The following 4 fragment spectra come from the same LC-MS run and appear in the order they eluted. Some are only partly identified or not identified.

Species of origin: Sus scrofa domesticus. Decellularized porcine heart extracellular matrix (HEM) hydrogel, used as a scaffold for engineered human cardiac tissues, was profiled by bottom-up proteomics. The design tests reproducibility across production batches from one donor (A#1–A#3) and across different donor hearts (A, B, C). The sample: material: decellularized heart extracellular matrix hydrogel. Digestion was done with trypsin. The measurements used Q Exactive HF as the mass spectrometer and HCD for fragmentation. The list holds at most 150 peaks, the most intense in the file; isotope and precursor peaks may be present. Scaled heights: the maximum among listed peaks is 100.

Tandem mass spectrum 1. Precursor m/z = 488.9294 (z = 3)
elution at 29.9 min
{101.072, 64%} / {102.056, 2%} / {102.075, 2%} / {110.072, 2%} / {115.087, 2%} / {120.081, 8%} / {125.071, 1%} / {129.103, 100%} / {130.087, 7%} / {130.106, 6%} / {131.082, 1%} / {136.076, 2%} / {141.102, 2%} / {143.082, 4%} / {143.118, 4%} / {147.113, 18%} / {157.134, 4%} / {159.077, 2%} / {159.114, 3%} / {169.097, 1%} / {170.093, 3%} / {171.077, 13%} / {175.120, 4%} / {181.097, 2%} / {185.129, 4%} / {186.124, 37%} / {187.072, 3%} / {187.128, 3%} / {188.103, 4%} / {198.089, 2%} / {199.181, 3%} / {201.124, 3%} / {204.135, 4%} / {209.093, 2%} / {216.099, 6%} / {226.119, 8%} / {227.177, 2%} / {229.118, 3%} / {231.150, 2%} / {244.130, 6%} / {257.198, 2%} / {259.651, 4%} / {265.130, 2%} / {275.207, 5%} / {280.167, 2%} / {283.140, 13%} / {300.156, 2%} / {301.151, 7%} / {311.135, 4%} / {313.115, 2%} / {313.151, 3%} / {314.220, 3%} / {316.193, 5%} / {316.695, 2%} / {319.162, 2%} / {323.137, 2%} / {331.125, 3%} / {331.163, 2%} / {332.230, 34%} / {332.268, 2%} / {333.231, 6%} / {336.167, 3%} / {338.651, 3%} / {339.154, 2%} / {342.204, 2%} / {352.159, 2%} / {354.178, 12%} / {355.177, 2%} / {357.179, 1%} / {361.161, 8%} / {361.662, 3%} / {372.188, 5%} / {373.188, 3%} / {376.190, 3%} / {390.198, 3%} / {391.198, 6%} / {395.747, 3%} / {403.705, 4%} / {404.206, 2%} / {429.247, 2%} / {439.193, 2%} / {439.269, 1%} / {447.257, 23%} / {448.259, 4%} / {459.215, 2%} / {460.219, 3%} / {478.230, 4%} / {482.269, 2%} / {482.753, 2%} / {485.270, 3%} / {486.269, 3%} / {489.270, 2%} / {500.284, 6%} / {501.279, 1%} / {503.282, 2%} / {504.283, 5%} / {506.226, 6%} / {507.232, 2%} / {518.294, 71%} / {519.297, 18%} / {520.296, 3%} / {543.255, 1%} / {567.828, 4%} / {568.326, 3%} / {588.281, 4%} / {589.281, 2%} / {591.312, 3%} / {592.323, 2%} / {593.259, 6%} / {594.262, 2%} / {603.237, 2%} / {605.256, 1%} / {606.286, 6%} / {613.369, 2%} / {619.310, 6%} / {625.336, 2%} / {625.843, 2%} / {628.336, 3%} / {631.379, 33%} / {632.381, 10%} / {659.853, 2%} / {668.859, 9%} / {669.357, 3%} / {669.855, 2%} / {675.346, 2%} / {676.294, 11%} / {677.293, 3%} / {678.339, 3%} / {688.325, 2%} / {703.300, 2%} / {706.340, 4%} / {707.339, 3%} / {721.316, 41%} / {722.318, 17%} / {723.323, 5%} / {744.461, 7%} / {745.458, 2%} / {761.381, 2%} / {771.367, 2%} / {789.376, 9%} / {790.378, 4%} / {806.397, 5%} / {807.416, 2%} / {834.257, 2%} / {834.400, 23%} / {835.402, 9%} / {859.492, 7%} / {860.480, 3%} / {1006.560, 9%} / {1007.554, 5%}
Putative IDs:
1) (+57.02)-ASDKFDIIADGKK - 0.90
Assignments:
101.072 a_1+
102.075 a_1+ M+1
120.081 Imm-F
129.103 y_1-H2O+
130.087 y_1-NH3+
130.106 y_1-H2O+ M+1
147.113 y_1+
157.134 int(IA-CO)
159.077 int(AD-CO)
185.129 int(IA)
186.124 int(GK)
187.072 int(AD)
187.128 int(GK) M+1
188.103 a_2+
198.089 b_2-H2O+
199.181 int(II-CO)
201.124 int(DI-CO)
216.099 b_2+
227.177 int(II)
229.118 int(DI)
244.130 int(DK)
257.198 y_2-H2O+
259.651 y_5++
275.207 y_2+
300.156 int(IAD)
301.151 int(DGK)
313.115 b_3-H2O+
313.151 int(SDK-H2O)
314.220 y_3-H2O+
316.193 y_6++
316.695 y_6++ M+1
331.125 b_3+
331.163 int(SDK)
332.230 y_3+
333.231 y_3+ M+1
342.204 int(DII)
352.159 b_6-H2O++
357.179 int(IADG)
361.161 b_6++
361.662 b_6++ M+1
372.188 int(ADGK)
376.190 int(FDI)
391.198 int(DKF)
429.247 y_4-H2O+
447.257 y_4+
448.259 y_4+ M+1
459.215 b_4+
478.230 int(SDKF)
489.270 int(FDII)
500.284 y_5-H2O+
504.283 int(KFDI)
506.226 int(DKFD)
507.232 int(DKFD) M+1
518.294 y_5+
519.297 y_5+ M+1
520.296 y_5+ M+2
567.828 y_10++
568.326 y_10++ M+1
588.281 b_5-H2O+
589.281 b_5-H2O+ M+1
606.286 b_5+
613.369 y_6-H2O+
631.379 y_6+
632.381 y_6+ M+1
659.853 y_12-H2O++
668.859 y_12++
669.357 y_12++ M+1
669.855 y_12++ M+2
703.300 b_6-H2O+
721.316 b_6+
722.318 b_6+ M+1
723.323 b_6+ M+2
744.461 y_7+
745.458 y_7+ M+1
834.400 b_7+
835.402 b_7+ M+1
859.492 y_8+
1006.560 y_9+

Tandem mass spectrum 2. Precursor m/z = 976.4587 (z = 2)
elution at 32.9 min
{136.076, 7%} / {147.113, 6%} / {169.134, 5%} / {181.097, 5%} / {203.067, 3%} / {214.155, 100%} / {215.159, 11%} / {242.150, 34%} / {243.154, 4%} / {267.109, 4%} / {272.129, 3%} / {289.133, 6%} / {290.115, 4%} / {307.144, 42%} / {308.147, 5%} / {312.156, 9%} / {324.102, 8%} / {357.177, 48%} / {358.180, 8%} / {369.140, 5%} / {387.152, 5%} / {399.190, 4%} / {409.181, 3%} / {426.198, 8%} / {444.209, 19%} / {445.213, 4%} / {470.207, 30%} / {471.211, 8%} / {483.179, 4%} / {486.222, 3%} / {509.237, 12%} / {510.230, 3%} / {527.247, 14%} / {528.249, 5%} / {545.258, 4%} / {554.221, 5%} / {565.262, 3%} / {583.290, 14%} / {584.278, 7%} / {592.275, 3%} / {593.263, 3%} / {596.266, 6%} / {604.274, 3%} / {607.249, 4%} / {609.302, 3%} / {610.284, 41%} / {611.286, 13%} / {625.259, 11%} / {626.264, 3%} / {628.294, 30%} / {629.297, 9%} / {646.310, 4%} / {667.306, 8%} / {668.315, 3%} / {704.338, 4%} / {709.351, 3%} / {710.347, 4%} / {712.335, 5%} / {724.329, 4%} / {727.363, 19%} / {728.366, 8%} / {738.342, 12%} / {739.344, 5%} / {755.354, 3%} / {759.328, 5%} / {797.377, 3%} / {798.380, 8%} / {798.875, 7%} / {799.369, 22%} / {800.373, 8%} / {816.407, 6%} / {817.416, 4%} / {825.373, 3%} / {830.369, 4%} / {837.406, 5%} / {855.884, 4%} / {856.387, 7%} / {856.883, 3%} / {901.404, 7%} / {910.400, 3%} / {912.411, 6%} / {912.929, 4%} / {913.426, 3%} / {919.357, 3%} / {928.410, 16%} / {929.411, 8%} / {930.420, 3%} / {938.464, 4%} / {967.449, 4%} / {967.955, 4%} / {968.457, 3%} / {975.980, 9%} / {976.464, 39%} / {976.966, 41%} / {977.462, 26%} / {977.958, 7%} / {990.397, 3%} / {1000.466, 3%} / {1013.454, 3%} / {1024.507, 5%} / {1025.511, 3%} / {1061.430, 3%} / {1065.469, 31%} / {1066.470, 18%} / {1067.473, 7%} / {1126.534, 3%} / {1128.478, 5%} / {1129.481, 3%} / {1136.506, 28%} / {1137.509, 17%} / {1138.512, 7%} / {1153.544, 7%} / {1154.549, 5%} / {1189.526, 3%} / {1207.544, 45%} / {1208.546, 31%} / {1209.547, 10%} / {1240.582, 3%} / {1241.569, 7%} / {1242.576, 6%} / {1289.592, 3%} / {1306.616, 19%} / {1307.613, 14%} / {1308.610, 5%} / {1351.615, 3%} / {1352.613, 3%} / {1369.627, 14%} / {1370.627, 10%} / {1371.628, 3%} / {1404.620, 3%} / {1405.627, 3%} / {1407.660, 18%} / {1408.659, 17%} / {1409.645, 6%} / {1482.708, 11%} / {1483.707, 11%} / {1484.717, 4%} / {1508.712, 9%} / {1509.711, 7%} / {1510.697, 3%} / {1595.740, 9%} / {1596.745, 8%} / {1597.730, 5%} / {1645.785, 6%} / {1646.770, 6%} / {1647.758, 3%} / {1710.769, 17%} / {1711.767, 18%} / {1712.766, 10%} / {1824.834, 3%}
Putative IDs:
1) (+57.02)-ALDSTTVAAHESEIYC(+57.02)K - 0.70
2) anything else - 0.30
Assignments:
136.076 Imm-Y
147.113 y_1+
203.067 int(DS)
214.155 a_2+
215.159 a_2+ M+1
242.150 b_2+
243.154 b_2+ M+1
267.109 int(HE)
289.133 y_2-H2O+
290.115 y_2-NH3+
307.144 y_2+
308.147 y_2+ M+1
324.102 int(YC(+57.02))
357.177 b_3+
358.180 b_3+ M+1
409.181 int(AAHE)
426.198 b_4-H2O+
444.209 b_4+
445.213 b_4+ M+1
470.207 y_3+
471.211 y_3+ M+1
527.247 b_5-H2O+
528.249 b_5-H2O+ M+1
545.258 b_5+
583.290 y_4+
604.274 y_10++
628.294 b_6-H2O+
629.297 b_6-H2O+ M+1
646.310 b_6+
704.338 y_12++
712.335 y_5+
727.363 b_7-H2O+
728.366 b_7-H2O+ M+1
798.380 y_14++
798.875 y_14++ M+1
799.369 y_6+
800.373 y_6+ M+1
816.407 b_8+
817.416 b_8+ M+1
855.884 y_15++
856.387 y_15++ M+1
856.883 y_15++ M+2
910.400 y_7-H2O+
928.410 y_7+
929.411 y_7+ M+1
930.420 y_7+ M+2
967.449 precursor-H2O++
967.955 precursor-H2O++ M+1
968.457 precursor-H2O++ M+2
976.464 precursor++
976.966 precursor++ M+1
977.462 precursor++ M+2
977.958 precursor++ M+3
1024.507 b_10+
1025.511 b_10+ M+1
1065.469 y_8+
1066.470 y_8+ M+1
1067.473 y_8+ M+2
1136.506 y_9+
1137.509 y_9+ M+1
1138.512 y_9+ M+2
1153.544 b_11+
1154.549 b_11+ M+1
1189.526 y_10-H2O+
1207.544 y_10+
1208.546 y_10+ M+1
1209.547 y_10+ M+2
1240.582 b_12+
1289.592 y_11-NH3+
1306.616 y_11+
1307.613 y_11+ M+1
1308.610 y_11+ M+2
1351.615 b_13-H2O+
1352.613 b_13-H2O+ M+1
1369.627 b_13+
1370.627 b_13+ M+1
1371.628 b_13+ M+2
1407.660 y_12+
1408.659 y_12+ M+1
1482.708 b_14+
1483.707 b_14+ M+1
1484.717 b_14+ M+2
1508.712 y_13+
1509.711 y_13+ M+1
1595.740 y_14+
1596.745 y_14+ M+1
1645.785 b_15+
1710.769 y_15+
1711.767 y_15+ M+1
1712.766 y_15+ M+2

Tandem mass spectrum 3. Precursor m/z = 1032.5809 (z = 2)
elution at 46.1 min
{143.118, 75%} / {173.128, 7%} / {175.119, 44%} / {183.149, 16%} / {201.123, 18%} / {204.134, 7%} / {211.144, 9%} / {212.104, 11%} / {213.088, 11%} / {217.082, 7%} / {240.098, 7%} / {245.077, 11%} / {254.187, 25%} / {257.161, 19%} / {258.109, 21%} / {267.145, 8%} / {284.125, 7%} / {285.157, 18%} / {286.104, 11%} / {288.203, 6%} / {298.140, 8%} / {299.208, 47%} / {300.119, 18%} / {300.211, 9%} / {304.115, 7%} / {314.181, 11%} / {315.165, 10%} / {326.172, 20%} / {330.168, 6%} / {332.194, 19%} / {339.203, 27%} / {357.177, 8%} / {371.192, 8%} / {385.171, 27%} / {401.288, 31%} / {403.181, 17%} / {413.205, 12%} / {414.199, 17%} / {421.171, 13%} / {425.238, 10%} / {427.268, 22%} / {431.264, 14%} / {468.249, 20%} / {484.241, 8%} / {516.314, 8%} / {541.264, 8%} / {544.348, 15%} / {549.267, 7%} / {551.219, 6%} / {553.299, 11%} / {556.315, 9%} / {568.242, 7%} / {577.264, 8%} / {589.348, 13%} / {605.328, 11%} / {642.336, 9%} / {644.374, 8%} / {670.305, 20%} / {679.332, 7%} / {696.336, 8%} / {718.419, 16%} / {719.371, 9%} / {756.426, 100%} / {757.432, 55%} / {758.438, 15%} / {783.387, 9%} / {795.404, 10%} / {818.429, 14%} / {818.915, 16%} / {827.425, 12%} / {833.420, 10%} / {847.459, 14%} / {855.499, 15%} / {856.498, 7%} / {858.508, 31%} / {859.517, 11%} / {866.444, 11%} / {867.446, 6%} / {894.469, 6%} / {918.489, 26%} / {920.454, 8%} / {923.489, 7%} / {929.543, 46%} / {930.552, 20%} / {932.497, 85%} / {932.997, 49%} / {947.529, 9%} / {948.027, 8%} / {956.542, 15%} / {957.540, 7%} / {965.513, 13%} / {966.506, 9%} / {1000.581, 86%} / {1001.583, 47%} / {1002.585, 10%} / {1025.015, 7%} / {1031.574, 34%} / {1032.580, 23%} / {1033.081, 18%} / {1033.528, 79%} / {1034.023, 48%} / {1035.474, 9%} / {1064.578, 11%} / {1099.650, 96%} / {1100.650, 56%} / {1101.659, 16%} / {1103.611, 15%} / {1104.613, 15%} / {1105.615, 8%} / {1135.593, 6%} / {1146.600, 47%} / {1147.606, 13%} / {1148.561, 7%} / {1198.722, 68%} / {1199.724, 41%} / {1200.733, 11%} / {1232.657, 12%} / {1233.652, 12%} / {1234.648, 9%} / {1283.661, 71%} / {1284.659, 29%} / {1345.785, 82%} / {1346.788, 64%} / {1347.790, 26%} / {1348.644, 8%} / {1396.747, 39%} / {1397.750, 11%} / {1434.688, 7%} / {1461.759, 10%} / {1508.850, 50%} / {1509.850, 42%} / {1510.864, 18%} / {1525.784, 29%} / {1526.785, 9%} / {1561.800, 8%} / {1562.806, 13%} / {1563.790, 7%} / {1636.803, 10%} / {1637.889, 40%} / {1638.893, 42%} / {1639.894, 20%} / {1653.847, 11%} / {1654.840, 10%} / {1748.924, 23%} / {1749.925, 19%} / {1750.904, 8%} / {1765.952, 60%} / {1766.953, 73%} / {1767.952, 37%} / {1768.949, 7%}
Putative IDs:
1) (+57.02)-LKQEYFVVAATLQDIIR - 0.85
2) anything else - 0.15
Assignments:
143.118 a_1+
175.119 y_1+
288.203 y_2+
299.208 b_2+
300.211 b_2+ M+1
357.177 int(LQD)
401.288 y_3+
421.171 int(QEY)
427.268 b_3+
516.314 y_4+
549.267 int(KQEY)
556.315 b_4+
568.242 int(QEYF)
644.374 y_5+
719.371 b_5+
858.508 y_7+
859.517 y_7+ M+1
866.444 b_6+
867.446 b_6+ M+1
929.543 y_8+
930.552 y_8+ M+1
947.529 y_16++
948.027 y_16++ M+1
965.513 b_7+
1000.581 y_9+
1001.583 y_9+ M+1
1002.585 y_9+ M+2
1032.580 precursor++
1033.081 precursor++ M+1
1064.578 b_8+
1099.650 y_10+
1100.650 y_10+ M+1
1101.659 y_10+ M+2
1198.722 y_11+
1199.724 y_11+ M+1
1200.733 y_11+ M+2
1345.785 y_12+
1346.788 y_12+ M+1
1347.790 y_12+ M+2
1508.850 y_13+
1509.850 y_13+ M+1
1510.864 y_13+ M+2
1637.889 y_14+
1638.893 y_14+ M+1
1639.894 y_14+ M+2
1748.924 y_15-NH3+
1749.925 y_15-NH3+ M+1
1765.952 y_15+
1766.953 y_15+ M+1
1767.952 y_15+ M+2
1768.949 y_15+ M+3

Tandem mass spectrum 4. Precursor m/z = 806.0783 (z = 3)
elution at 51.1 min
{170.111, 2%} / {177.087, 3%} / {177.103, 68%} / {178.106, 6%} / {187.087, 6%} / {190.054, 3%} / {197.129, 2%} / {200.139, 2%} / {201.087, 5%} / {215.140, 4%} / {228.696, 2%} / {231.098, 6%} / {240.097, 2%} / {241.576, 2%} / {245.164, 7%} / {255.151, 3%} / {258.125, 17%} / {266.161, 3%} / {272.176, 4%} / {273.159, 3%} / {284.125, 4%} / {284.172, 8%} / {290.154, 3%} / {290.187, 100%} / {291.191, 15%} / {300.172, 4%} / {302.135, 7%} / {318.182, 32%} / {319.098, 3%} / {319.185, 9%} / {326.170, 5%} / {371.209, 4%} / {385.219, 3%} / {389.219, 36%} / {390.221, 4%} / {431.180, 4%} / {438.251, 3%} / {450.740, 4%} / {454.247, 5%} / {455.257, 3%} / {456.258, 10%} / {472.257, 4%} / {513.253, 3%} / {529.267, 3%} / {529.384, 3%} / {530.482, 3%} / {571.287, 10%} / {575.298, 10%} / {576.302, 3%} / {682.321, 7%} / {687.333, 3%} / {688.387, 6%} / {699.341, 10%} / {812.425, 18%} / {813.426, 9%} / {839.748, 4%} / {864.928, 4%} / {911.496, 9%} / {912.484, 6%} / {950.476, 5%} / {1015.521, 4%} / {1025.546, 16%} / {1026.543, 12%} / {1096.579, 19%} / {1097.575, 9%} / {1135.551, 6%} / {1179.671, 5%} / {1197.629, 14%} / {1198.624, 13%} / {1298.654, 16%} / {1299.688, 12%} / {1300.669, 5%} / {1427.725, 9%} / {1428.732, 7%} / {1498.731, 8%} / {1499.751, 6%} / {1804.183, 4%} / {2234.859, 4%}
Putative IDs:
1) (+57.02)-FLAWLTEAETTANVLQDATHK - 0.75
2) anything else - 0.25
Assignments:
177.103 a_1+
178.106 a_1+ M+1
197.129 int(LT-H2O)
201.087 int(EA)
215.140 int(LT)
231.098 int(TE)
258.125 int(AW)
266.161 y_2-H2O+
284.125 int(TEA-H2O)
284.172 y_2+
290.187 a_2+
291.191 a_2+ M+1
300.172 b_2-H2O+
302.135 int(TEA)
318.182 b_2+
319.185 b_2+ M+1
371.209 b_3-H2O+
385.219 y_3+
389.219 b_3+
390.221 b_3+ M+1
431.180 int(TEAE)
438.251 y_4-H2O+
456.258 y_4+
472.257 int(AWLT)
571.287 y_5+
575.298 b_4+
576.302 b_4+ M+1
682.321 y_6-NH3+
688.387 b_5+
699.341 y_6+
812.425 y_7+
813.426 y_7+ M+1
864.928 y_16++
911.496 y_8+
1025.546 y_9+
1026.543 y_9+ M+1
1096.579 y_10+
1097.575 y_10+ M+1
1135.551 b_20++
1197.629 y_11+
1198.624 y_11+ M+1
1298.654 y_12+
1427.725 y_13+
1428.732 y_13+ M+1
1498.731 y_14+